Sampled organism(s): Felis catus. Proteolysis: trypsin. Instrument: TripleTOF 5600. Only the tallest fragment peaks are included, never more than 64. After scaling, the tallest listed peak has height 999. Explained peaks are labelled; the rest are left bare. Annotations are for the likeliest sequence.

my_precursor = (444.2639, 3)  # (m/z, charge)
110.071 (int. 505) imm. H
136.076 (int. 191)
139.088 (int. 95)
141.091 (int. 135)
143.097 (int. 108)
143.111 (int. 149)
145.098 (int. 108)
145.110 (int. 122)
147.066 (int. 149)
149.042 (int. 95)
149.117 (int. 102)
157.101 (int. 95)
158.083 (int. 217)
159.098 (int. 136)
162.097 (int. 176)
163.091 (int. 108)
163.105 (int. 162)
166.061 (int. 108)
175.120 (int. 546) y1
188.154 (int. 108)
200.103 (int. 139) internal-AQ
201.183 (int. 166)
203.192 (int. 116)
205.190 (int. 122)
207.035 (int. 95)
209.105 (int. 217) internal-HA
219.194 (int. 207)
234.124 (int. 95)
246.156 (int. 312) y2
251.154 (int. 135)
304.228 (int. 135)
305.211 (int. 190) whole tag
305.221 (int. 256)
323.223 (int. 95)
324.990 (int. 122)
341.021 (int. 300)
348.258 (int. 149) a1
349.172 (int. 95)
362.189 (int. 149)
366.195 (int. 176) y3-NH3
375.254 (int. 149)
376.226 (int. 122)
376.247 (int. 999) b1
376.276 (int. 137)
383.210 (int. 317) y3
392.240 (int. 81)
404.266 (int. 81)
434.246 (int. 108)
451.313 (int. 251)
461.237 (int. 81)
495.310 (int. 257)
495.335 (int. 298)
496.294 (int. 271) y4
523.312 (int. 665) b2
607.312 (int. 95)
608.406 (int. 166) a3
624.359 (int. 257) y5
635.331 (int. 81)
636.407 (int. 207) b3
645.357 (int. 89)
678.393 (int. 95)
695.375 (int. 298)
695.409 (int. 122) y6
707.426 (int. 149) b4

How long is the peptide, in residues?
9 amino acid residues.

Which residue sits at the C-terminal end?
R = arginine.

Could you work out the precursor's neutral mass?
That works out to 1329.770 Da: (m/z − 1.00728) × 3.

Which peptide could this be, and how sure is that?
(+304.21)-AFLAQIHAR
Estimated probability: 99%

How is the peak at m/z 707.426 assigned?
The m/z 707.426 peak is b4, meaning the first 4 residues (AFLA), charge 1+.

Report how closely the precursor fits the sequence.
That is an error of -9.4 ppm, since the calculated m/z is 444.2681.

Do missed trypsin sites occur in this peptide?
No, none.